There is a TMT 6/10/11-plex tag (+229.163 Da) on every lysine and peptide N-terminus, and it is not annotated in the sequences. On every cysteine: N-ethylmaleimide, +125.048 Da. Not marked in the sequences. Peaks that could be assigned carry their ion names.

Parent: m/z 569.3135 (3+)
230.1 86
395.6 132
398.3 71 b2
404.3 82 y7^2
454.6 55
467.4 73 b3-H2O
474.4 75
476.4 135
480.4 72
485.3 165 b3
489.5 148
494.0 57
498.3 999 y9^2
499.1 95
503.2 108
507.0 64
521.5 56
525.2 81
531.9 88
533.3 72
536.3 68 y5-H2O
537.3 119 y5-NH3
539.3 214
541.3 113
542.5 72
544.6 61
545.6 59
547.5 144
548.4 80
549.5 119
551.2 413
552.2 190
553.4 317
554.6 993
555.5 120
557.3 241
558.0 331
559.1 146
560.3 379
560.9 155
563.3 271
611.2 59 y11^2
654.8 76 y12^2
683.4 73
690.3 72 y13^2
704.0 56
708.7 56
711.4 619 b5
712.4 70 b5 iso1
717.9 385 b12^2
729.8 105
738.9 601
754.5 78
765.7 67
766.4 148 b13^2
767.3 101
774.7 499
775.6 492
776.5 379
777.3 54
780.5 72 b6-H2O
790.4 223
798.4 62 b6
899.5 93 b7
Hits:
1. PASPESTPRPGQPR | 0.99
Modified residues: only the fixed ones
Molecular formula: C70[13C]4H121N22[15N]O23
Precursor error: +4.5 ppm
Matched intensity: 27%
Measured neutral mass: 1704.919 Da
Order not fixed by the main ion series: P4-E5, P8-Q12

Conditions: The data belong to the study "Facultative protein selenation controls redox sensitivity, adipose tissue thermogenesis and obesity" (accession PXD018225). The material is from Mus musculus. Tissue homogenized with TCEP and iodoacetamide or NEM alkylation, LysC/trypsin digestion, C18 SPE; nanoLC C18 180 min gradient, data-dependent MS/MS on Orbitrap (Fusion/Velos), some experiments with TMT SPS-MS3 quantitation. Proteins were digested with trypsin. Instrument: LTQ Orbitrap Velos; fragmentation: CID. Fragment masses are of low resolution, good to about 0.5 m/z.